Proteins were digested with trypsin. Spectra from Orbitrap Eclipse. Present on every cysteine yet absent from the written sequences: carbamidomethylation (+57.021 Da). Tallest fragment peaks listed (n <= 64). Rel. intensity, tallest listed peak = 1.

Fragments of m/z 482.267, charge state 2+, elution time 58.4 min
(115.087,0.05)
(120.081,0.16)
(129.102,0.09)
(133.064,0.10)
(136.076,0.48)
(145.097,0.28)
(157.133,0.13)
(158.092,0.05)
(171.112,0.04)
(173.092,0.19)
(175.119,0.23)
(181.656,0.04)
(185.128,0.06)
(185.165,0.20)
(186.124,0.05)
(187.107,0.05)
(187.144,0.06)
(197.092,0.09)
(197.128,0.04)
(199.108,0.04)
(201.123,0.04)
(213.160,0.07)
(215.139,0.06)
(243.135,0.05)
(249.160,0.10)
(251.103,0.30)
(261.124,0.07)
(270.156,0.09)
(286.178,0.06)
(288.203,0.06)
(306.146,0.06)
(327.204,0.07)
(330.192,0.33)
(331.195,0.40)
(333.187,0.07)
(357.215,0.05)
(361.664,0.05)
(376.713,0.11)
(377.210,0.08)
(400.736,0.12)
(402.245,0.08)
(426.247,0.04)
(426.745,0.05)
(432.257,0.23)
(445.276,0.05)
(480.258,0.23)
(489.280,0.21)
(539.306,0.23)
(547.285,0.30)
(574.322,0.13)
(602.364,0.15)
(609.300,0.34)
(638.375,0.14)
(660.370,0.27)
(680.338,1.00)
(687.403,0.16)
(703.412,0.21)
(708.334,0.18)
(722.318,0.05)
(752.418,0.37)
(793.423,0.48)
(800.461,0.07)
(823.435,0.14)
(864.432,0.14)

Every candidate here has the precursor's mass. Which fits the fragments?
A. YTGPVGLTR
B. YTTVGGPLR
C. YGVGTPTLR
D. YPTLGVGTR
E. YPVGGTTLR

Option D, YPTLGVGTR. Tally of matched b and y ions: 3 for A, 4 for B, 4 for C, 9 for D and 6 for E.

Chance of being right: 99%
Peaks accounted for: imm Y (136.076), y4 (432.257), y1 (175.119), y5 (489.280), y7 (703.412), y6 (602.364), y8++ (400.736), y3 (333.187), y8 (800.461), b2 (261.124), y1-NH3 (158.092)
Probably co-isolated: TAIAEFTGR (2+), giving b2 (173.092), b3 (286.178), b4 (357.215), y4 (480.258), y5 (609.300), y6 (680.338), y7 (793.423)